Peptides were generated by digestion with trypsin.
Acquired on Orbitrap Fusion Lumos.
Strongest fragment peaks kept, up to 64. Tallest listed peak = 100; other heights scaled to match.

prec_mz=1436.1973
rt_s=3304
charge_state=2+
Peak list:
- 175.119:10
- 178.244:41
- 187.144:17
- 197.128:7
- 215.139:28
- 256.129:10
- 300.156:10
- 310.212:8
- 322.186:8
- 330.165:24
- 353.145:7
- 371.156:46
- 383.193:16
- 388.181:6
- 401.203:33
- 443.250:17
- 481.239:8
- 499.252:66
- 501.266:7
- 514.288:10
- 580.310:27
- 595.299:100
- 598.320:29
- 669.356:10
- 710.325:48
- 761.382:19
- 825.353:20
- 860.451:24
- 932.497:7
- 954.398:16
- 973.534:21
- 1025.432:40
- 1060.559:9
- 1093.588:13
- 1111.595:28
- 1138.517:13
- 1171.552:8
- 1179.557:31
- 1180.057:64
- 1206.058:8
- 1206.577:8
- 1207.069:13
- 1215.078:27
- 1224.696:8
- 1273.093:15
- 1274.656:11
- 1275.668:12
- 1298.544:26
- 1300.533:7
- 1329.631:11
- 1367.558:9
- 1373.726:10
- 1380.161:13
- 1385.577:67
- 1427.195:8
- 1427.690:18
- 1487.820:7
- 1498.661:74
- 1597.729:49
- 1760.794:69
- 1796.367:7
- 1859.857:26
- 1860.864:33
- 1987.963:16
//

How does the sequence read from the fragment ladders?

For the precursor at m/z 1436.1973 in charge state 2+, the neutral mass is 2870.380 Da.

y series | from C-terminus | start H2O + H+ (19.018):
y1 175.119: +156.101 = R
y2 322.186: +147.067 = F
y4 595.299: +273.113 = a gap, perhaps C(+57.02) + L/I, or S + W
y5 710.325: +115.026 = D
y6 825.353: +115.028 = D
y7 954.398: +129.045 = E
y8 1025.432: +71.034 = A
y9 1138.517: +113.085 = L/I
y10 1298.544: +160.027 = C(+57.02)
y11 1385.577: +87.033 = S
y12 1498.661: +113.084 = L/I
y13 1597.729: +99.068 = V
y14 1760.794: +163.065 = Y
y15 1859.857: +99.063 = V
y16 1987.963: +128.106 = K
Step from the final y ion to the whole peptide (MH+): 883.42 = residues left unassigned

The b ladder begins at 1.007 (a proton) and is read from the N-terminus:
b2 215.139: +214.132 = a gap, perhaps L/I + T
b4 443.250: +228.111 = a gap, perhaps D + L/I, or E + V, or M + P
b5 514.288: +71.038 = A
b? 1111.595: +597.307 = residues left unassigned
b? 1274.656: +163.061 = Y
b? 1373.726: +99.070 = V

Between the cleavages of b 514.288 and y 1987.963, by the precursor mass: 370.14 = residues left unassigned

These steps get as far as (214.132 Da)(228.111 Da)A(370.14 Da)KVYVLSC[Carbamidomethyl]LAEDD(273.113 Da)FR, leaving the gaps open. Leu and Ile weigh the same, so both are written L.

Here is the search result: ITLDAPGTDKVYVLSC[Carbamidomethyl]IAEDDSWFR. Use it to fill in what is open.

Gap 214.132 -> IT (214.132)
Gap 228.111 -> LD (228.111)
Gap 370.14 -> PGTD (370.149)
Gap 273.113 -> SW (273.111)
Its calculated mass is 2870.380 Da, and the precursor gives 2870.380.

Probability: 99%
Ions assigned: y(4) = 595.30, y(12) = 1498.66, y(14) = 1760.79, y(11) = 1385.58, internal PGTDK = 499.25, y(20)++ iso1 = 1180.06, y(13) = 1597.73, y(5) = 710.33, internal PGTD = 371.16, y(8) = 1025.43, y(15) iso1 = 1860.86, internal TLDA = 401.20, y(20)++ = 1179.56, internal PGTDKV = 598.32, b(2) = 215.14, b(11) = 1111.60, y(21)++ = 1215.08, y(15) = 1859.86, y(10) = 1298.54, internal TLD = 330.17, y(6) = 825.35, prec-NH3++ = 1427.69, a(2) = 187.14, b(4) = 443.25, y(16) = 1987.96, y(7) = 954.40, y(9) = 1138.52, b(11)-H2O = 1093.59, b(12) iso1 = 1275.67, b(12) = 1274.66, y(1) = 175.12, b(13) = 1373.73, internal LDA = 300.16, internal PGT = 256.13, b(5) = 514.29, y(11)-H2O = 1367.56, prec-H2O++ = 1427.20, b(3)-H2O = 310.21, y(2) = 322.19, y(21)-H2O++ = 1206.06, b(2)-H2O = 197.13